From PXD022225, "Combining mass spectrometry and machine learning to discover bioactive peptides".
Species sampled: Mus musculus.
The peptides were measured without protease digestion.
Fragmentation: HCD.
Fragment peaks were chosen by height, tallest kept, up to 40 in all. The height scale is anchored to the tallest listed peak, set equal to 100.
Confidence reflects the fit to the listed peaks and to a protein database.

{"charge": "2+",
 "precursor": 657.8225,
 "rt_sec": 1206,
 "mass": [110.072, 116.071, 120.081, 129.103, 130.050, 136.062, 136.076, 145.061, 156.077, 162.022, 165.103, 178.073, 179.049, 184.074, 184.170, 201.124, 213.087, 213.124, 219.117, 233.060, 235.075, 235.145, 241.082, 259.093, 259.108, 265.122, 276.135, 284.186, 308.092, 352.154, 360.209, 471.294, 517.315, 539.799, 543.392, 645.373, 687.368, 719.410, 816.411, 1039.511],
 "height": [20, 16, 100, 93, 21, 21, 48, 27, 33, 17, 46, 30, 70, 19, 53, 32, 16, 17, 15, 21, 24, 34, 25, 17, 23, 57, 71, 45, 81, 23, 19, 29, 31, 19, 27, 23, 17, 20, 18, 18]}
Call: FQKLQGSSSSM[Oxidation]V (90%)
PTMs: oxidation on M11
Formula: C55H91N15O20S
Monoisotopic mass: 1313.6286 Da
Precursor mass error: +1.4 ppm
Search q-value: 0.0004
From protein: Vesicle transport protein GOT1A (Golt1a, Q9DCQ3)
Protein's organism: Mus musculus
Stretches of unproven order: F1-Q2, K3-L4, G6-S9, M11-V12
Ions assigned: 120.081: Imm-F | 201.124: y2-CH4SO | 259.108: b2-NH3 | 265.122: y2 | 276.135: b2 | 352.154: y3 | 517.315: b4 | 645.373: b5 | 1039.511: y10